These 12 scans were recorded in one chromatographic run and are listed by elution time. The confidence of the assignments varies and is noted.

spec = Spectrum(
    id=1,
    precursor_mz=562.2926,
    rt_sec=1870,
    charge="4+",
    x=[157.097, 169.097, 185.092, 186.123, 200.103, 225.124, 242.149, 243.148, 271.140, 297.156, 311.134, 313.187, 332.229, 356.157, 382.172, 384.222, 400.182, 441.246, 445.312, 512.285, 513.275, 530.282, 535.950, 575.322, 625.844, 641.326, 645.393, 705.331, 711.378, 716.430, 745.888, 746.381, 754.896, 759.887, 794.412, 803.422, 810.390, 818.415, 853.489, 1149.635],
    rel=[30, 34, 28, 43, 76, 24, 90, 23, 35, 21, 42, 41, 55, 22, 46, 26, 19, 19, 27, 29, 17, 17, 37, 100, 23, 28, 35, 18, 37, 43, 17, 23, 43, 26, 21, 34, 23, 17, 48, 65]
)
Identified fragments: y2 +K[Carbamidomethyl]K = 332.229 | y3 +I = 445.312 | y5 +AE = 645.393 | y6 +A = 716.430 | y7 +H = 853.489 | y10 +PAQ = 1149.635 | y10^2 = 575.322 | y11^2 +T = 625.844 | y13^2 +GN = 711.378 | y14^2 +S = 754.896 | y15^2 +P = 803.422 | y15^3 = 535.950 | b2 +LQ = 242.149 | b3 +A = 313.187 | b4 +A = 384.222 | b5 +G = 441.246 | b6 +A = 512.285 | b7 +E = 641.326 | y14-18^2 = 745.888 | y14-17^2 = 746.381 | y15-18^2 = 794.412 | b2-17 = 225.124 | int(PS-28) = 157.097 | int(PA) = 169.097 | int(PS) = 185.092 | int(QA) = 200.103 | int(QAA) = 271.140 | int(PAQ) = 297.156 | int(PSGN) = 356.157
Likeliest peptide: LQAAGAEPSGNTPAQHAAEIK[Carbamidomethyl]K
Probability correct: 65%
Could also be: LQAAGAEPSGNTPAQHAAEIKK[Carbamidomethyl] 10%
Same sequence; the site is what is uncertain.
Observed mass: 2245.141 Da

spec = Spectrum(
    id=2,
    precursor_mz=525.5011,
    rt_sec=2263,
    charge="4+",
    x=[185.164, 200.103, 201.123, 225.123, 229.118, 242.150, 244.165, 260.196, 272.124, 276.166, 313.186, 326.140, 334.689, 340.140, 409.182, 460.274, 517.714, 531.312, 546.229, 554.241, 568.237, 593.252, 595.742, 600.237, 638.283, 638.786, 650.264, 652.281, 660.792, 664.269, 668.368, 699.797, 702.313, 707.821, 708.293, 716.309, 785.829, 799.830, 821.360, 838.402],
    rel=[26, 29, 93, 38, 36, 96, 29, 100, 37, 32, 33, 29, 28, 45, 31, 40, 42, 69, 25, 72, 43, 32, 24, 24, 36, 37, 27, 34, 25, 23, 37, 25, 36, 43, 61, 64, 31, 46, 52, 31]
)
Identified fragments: y2 +IK = 260.196 | y4 +AE = 460.274 | y5 +A = 531.312 | y6 +H = 668.368 | y6^2 = 334.689 | b2 +LQ = 242.150 | b3 +A = 313.186 | y16-17^2 = 821.360 | b2-17 = 225.123 | int(AAG) = 200.103 | int(AAE) = 272.124 | int(HAAE) = 409.182
Likeliest peptide: LQAAGAEPSGNTPAQHAAEIK + a calcium ion in place of two protons (+37.947 Da) (site open)
Probability correct: 40%
Observed mass: 2097.975 Da

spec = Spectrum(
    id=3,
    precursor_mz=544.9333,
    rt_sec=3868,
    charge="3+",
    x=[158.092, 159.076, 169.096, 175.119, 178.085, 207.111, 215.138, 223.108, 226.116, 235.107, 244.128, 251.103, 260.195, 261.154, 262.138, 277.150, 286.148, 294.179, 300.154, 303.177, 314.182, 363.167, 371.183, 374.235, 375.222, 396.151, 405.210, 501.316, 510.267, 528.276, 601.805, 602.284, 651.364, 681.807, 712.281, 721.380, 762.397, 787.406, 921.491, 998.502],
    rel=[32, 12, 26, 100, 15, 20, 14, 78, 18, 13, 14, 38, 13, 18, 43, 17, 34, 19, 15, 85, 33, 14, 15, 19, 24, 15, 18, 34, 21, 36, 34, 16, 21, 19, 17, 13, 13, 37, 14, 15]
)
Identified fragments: y2 +N[Deamidated]K = 262.138 | y3 +I = 375.222 | y5 +YI = 651.364 | y8 +AAQ = 921.491 | b7 = 712.281 | y2-18 = 244.128 | y6-17 = 762.397
Likeliest peptide: DDQQGPAAAQYIIN[Deamidated]K
Probability correct: 60%
Observed mass: 1631.778 Da

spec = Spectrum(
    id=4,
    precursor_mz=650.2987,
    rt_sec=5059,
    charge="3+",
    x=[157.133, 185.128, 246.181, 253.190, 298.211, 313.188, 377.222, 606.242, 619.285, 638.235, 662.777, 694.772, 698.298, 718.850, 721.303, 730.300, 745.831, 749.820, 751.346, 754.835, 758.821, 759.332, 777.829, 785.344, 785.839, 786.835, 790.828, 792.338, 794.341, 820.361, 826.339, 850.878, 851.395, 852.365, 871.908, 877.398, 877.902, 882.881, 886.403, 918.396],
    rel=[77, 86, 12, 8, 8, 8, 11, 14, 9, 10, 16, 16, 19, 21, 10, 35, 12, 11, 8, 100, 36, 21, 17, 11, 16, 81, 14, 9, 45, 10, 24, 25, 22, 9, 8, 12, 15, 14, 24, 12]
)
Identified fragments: y2 +VK = 246.181 | y3 +M = 377.222 | y15^2 = 790.828 | y16^2 +A = 826.339 | y17^2 +I = 882.881 | y18^2 +A = 918.396 | b2 +IA = 185.128 | b3 +I = 298.211 | y15-64^2 = 758.821 | y16-64^2 = 794.341 | y17-64^2 = 850.878 | y18-64^2 = 886.403 | a2 = 157.133 | int(AIAG) = 313.188
Likeliest peptide: IAIAGPM[Oxidation]SGSVAQYGDMVK plus a calcium ion in place of two protons (+37.947 Da), site not determined
Probability correct: 35%
Observed mass: 1947.874 Da

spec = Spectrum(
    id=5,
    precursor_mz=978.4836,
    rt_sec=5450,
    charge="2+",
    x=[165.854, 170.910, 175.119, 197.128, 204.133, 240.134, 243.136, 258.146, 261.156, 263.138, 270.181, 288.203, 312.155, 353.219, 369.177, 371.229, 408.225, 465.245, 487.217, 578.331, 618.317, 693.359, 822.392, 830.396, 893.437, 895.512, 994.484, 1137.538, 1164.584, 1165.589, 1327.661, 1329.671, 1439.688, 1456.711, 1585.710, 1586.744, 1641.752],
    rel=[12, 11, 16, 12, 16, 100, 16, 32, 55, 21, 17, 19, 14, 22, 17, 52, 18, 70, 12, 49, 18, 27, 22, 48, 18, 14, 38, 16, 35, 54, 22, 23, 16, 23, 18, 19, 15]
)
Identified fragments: y2 +GK = 204.133 | y3 +G = 261.156 | y4 +F = 408.225 | y5 +G = 465.245 | y6 +L = 578.331 | y7 +D = 693.359 | y8 +E = 822.392 | y9 +A = 893.437 | y10 +T = 994.484 | y12 +GL = 1164.584 | y13 +Y = 1327.661 | y14 +Q[Deamidated] = 1456.711 | b2 +EK = 258.146 | b3 +I = 371.229 | y14-17 = 1439.688 | b2-18 = 240.134 | b3-18 = 353.219 | int(IE) = 243.136
Likeliest peptide: EKIEQ[Deamidated]YGLTAEDLGFGGK
Probability correct: 90%
Elemental formula: C87H134N20O31
Species: Cupriavidus metallidurans
Observed mass: 1954.953 Da

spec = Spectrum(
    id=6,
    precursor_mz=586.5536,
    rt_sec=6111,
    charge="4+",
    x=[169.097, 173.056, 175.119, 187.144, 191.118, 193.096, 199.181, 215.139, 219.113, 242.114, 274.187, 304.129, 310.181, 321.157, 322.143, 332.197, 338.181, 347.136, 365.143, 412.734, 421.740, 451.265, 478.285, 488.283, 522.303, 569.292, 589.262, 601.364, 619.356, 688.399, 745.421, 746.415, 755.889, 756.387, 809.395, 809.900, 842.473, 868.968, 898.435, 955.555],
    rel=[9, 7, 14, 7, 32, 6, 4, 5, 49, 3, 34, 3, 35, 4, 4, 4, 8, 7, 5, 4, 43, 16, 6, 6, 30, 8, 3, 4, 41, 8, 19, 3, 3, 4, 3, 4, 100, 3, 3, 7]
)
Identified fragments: y1 +R = 175.119 | y2 +Y = 338.181 | y3 +L = 451.265 | y4 +A = 522.303 | y5 +P = 619.356 | y5^2 = 310.181 | y13^2 = 755.889 | y15^2 +LI = 868.968 | b2 +GD = 173.056 | y2-17 = 321.157 | b6-18 = 589.262 | y13^2 isotope = 756.387
Likeliest peptide: GDGYTILIHH[Carbamidomethyl]IGMSTAPALYR
Probability correct: 15%
Could also be: GDGYTILIH[Carbamidomethyl]HIGMSTAPALYR 15%; GDGYTILIHHIGM[Carbamidomethyl]STAPALYR 5%
Same sequence; the site is what is uncertain.
Observed mass: 2342.185 Da

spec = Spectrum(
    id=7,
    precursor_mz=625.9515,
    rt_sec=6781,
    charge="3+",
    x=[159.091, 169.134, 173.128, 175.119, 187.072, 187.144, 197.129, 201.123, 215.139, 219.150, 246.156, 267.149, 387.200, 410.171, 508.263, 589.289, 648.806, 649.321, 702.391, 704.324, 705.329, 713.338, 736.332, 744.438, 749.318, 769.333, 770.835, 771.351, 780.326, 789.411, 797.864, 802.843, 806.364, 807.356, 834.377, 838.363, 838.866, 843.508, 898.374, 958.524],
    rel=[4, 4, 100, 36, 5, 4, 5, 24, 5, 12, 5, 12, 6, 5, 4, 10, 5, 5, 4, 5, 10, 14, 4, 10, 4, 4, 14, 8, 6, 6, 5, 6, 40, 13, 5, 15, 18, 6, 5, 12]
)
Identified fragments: y1 +R = 175.119 | y6 = 769.333 | y7 +E = 898.374 | y13^2 = 802.843 | y14^2 +A = 838.363 | b2 +SL = 201.123 | b7 = 780.326 | y6-64 = 705.329 | y7-64 = 834.377 | y12-18^2 = 736.332 | y14-64^2 = 806.364 | a2 = 173.128 | int(AD) = 187.072 | y14^2 isotope = 838.866
Likeliest peptide: SLADELEVVEGM[Oxidation]QFDR plus a sodium ion in place of a proton (+21.982 Da), site not determined
Probability correct: 40%
Observed mass: 1874.833 Da

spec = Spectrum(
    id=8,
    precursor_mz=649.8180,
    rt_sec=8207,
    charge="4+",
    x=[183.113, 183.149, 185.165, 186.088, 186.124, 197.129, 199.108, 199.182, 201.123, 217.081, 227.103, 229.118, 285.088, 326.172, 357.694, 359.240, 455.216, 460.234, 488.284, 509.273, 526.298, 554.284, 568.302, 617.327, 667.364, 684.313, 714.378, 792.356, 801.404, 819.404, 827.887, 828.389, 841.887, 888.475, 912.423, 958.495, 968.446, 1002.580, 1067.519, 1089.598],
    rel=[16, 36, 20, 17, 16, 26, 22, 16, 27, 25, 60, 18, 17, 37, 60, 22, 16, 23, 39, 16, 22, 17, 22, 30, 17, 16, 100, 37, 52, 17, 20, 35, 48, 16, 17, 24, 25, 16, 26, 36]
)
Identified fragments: y3 +AIR = 359.240 | y4 +E = 488.284 | y5 +E = 617.327 | y6 +P = 714.378 | y6^2 = 357.694 | y7 +S = 801.404 | b2 +TD = 217.081 | b14^2 = 792.356 | b15^2 +V = 841.887
Likeliest peptide: TDLDKLVMNIETDGVISPEEAIR with a calcium ion in place of two protons (+37.947 Da) (unlocalised)
Probability correct: 40%
Observed mass: 2595.243 Da

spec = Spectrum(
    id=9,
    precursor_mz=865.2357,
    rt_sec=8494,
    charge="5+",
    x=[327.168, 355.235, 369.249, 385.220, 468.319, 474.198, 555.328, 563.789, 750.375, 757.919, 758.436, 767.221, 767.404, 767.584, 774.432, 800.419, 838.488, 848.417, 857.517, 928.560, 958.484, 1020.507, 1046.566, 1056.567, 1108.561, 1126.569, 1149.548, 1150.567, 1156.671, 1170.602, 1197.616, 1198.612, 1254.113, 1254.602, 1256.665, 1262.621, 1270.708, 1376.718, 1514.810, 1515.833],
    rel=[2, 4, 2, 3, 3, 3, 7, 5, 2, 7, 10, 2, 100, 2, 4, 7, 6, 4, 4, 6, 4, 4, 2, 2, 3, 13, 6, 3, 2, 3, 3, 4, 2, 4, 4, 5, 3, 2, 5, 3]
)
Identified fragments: y7 = 800.419 | y9 +GT = 958.484 | y11 +PA = 1126.569 | y11^2 = 563.789 | y12 +A = 1197.616 | b3 +RVE = 385.220 | b5 +GL = 555.328 | b7 +PD = 767.404 | b23^2 = 1254.113 | y11-18 = 1108.561 | b7-17 = 750.375 | b10-18 = 1046.566 | int(PAGT) = 327.168 | y12 isotope = 1198.612
Likeliest peptide: RVEGLPDVPTFGEMGLK[Carbamidomethyl]EPNDPAWYGLVAPAGTPDDVINK
Probability correct: 35%
Observed mass: 4321.142 Da

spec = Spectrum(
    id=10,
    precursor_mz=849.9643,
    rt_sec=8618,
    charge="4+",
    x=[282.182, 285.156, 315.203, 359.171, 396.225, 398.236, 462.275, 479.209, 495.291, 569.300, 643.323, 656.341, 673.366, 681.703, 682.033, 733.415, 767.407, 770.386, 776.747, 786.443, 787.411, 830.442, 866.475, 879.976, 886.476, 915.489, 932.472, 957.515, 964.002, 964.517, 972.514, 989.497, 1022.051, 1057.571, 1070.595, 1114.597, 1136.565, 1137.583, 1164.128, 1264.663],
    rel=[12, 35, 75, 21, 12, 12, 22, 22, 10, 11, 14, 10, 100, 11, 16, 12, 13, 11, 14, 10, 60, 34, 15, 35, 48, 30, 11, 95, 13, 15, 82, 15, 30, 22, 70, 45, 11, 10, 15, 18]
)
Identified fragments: y3 +PAK = 315.203 | y4 +F = 462.275 | y6 +PN = 673.366 | y7 +N = 787.411 | y8 +V = 886.476 | y9 +A = 957.515 | y10 +I = 1070.595 | b4 = 479.209 | b8 = 989.497 | b9 +F = 1136.565 | b10 +K = 1264.663 | b14^2 = 830.442 | b15^2 +V = 879.976 | b16^2 +A = 915.489 | b17^2 +N = 972.514 | b18^2 +V = 1022.051 | b18^3 = 681.703 | b19^2 +A = 1057.571 | b20^2 +N = 1114.597 | b21^2 +V = 1164.128 | y6-17 = 656.341 | y7-17 = 770.386 | b17-17^2 = 964.002 | int(PIA) = 282.182 | int(ANV) = 285.156 | int(PNF) = 359.171 | int(PIAN) = 396.225 | int(PIANV) = 495.291 | b18^3 isotope = 682.033
Likeliest peptide: LSYDPIK[Carbamidomethyl]DFKPIANVANVANVIAVNPNFPAK
Probability correct: 60%
Could also be: LSYDPIKDFK[Carbamidomethyl]PIANVANVANVIAVNPNFPAK 5%
Same sequence; the site is what is uncertain.
Observed mass: 3395.828 Da

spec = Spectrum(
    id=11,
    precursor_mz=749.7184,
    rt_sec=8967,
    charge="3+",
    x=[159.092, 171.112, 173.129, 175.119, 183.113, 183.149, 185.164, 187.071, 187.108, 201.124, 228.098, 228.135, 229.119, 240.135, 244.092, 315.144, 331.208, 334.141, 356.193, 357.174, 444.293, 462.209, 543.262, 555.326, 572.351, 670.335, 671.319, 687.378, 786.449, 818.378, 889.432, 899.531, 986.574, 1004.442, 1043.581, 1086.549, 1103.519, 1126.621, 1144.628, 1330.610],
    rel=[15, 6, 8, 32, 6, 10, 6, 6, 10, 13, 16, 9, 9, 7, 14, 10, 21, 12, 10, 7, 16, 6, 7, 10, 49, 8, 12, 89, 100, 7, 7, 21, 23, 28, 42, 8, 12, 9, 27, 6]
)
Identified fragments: y1 +R = 175.119 | y3 +GV = 331.208 | y4 +L = 444.293 | y5 +Q = 572.351 | y6 +D = 687.378 | y7 +V = 786.449 | y8 +L = 899.531 | y9 +S = 986.574 | y10 +G = 1043.581 | y11 +T = 1144.628 | b2 +LN[Deamidated] = 229.119 | b3 +Q = 357.174 | b4 +W = 543.262 | b5 +Q = 671.319 | b6 +F = 818.378 | b7 +A = 889.432 | b8 +D = 1004.442 | b9 +V = 1103.519 | y5-17 = 555.326 | y11-18 = 1126.621 | b12-18 = 1330.610 | a2 = 201.124 | int(LG) = 171.112 | int(AD) = 187.071 | int(N[Deamidated]Q) = 244.092 | int(QW) = 315.144 | int(FAD) = 334.141 | Imm-W = 159.092
Likeliest peptide: LN[Deamidated]QWQFADVTGSLVDQLGVR
Probability correct: 75%
Could also be: LNQ[Deamidated]WQFADVTGSLVDQLGVR 10%; LNQWQ[Deamidated]FADVTGSLVDQLGVR 5%
Same sequence; the site is what is uncertain.
Species: Cupriavidus metallidurans
Observed mass: 2246.133 Da

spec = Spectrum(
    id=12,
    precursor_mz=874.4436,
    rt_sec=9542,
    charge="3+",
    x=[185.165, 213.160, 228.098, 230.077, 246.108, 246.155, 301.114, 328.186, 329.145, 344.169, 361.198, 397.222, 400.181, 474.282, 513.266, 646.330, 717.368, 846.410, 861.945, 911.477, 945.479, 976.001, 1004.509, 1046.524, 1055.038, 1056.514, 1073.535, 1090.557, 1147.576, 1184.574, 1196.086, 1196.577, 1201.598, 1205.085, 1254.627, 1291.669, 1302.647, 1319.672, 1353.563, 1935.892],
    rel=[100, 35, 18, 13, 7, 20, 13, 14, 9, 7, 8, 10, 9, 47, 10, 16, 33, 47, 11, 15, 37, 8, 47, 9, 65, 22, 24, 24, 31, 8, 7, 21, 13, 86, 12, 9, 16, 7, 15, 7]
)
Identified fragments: -
Likeliest peptide: no peptide assigned
Observed mass: 2620.309 Da

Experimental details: Sample organism: Cupriavidus metallidurans CH34. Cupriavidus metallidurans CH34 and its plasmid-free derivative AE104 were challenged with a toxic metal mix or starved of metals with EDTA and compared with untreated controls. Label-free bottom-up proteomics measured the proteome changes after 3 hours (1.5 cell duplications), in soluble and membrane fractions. Sample conditions: medium: Tris-buffered mineral salt medium with sodium gluconate. Proteins were subjected to digestion with trypsin. How were the spectra acquired? On Orbitrap Exploris 480, using HCD.